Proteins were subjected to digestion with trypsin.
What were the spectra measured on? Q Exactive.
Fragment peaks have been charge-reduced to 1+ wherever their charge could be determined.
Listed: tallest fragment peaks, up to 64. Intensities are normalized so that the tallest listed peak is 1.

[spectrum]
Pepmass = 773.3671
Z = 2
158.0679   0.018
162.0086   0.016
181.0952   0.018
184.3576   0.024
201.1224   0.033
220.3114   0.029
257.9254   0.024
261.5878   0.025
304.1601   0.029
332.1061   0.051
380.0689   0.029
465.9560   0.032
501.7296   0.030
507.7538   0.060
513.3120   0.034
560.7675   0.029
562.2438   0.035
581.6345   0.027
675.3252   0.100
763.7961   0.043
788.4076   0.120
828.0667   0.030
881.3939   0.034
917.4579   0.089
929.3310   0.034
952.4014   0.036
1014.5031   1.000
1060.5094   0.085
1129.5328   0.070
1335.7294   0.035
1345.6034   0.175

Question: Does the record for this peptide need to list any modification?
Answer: The answer is no.

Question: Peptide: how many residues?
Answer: 13 residues.

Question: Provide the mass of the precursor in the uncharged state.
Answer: (m/z − 1.00728) × 2 = 1544.720 Da.

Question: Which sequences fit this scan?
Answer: LSSEDPELLEEER
Est. probability: 0.99

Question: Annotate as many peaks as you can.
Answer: 201.1224: b2+; 304.1601: y2+; 332.1061: internal SED; 507.7538: y8++; 562.2438: y4+; 675.3252: y5+; 788.4076: y6+; 917.4579: y7+; 1014.5031: y8+; 1129.5328: y9+; 1345.6034: y11+